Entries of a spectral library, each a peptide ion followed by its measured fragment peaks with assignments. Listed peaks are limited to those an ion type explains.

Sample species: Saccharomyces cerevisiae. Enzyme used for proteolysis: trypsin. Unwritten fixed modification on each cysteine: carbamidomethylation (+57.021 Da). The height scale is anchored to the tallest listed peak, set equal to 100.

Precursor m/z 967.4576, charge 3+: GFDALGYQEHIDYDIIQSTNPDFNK
```text
177.102: 61 [a2]
185.092: 18 [PD-CO internal]
205.097: 26 [b2]
213.087: 19 [PD internal]
216.099: 11 [QS internal]
242.150: 14 [IQ internal]
244.129: 11 [y2-NH3]
261.156: 26 [y2]
263.103: 12 [FD internal]
320.124: 87 [b3]
360.156: 17 [PDF internal]
391.162: 21 [b4]
408.224: 31 [y3]
602.292: 17 [y5-H2O]
603.285: 16 [y5-NH3]
620.305: 100 [y5]
717.330: 9 [y6-NH3]
734.346: 23 [y6]
835.393: 25 [y7]
922.429: 57 [y8]
1050.483: 33 [y9]
1163.574: 26 [y10]
1231.582: 18 [b11]
1624.687: 38 [b14]
```
ID confidence: 0.90

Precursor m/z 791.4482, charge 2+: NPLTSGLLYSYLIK
```text
136.075: 25 [immonium Y]
147.113: 22 [y1]
183.149: 23 [PL-CO internal]
195.076: 22 [b2-NH3]
211.143: 16 [PL internal]
212.104: 30 [b2]
260.199: 14 [y2]
307.176: 24 [b3-H2O]
308.161: 59 [b3-NH3]
325.186: 66 [b3]
364.186: 18 [LYS internal]
408.226: 23 [b4-H2O]
527.249: 15 [LYSY internal]
536.346: 20 [y4]
623.375: 37 [y5]
899.520: 37 [y7]
1069.626: 39 [y9]
1156.658: 56 [y10]
1257.705: 100 [y11]
```
ID confidence: 0.99

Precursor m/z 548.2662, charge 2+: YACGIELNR
```text
133.043: 43 [immonium C(cam)]
136.075: 100 [immonium Y]
175.118: 19 [y1]
207.112: 81 [a2]
218.059: 14 [CG internal]
225.123: 14 [IE-H2O internal]
232.075: 7 [AC internal]
235.107: 24 [b2]
243.134: 7 [IE internal]
272.136: 9 [y2-NH3]
289.163: 10 [y2]
331.142: 10 [CGI internal]
395.139: 8 [b3]
402.246: 32 [y3]
431.217: 18 [y7++]
531.286: 48 [y4]
644.374: 23 [y5]
684.372: 7 [y6-NH3]
701.394: 90 [y6]
844.396: 10 [y7-NH3]
861.424: 94 [y7]
932.464: 35 [y8]
```
ID confidence: 0.99

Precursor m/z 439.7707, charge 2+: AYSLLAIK
```text
129.102: 62 [y1-H2O]
130.086: 20 [y1-NH3]
136.075: 100 [immonium Y]
147.112: 33 [y1]
207.112: 68 [a2]
235.106: 10 [b2]
260.196: 17 [y2]
298.214: 12 [LLA internal]
314.206: 24 [y3-NH3]
331.234: 28 [y3]
385.245: 26 [SLLA internal]
444.315: 14 [y4]
644.435: 53 [y6]
```
ID confidence: 0.99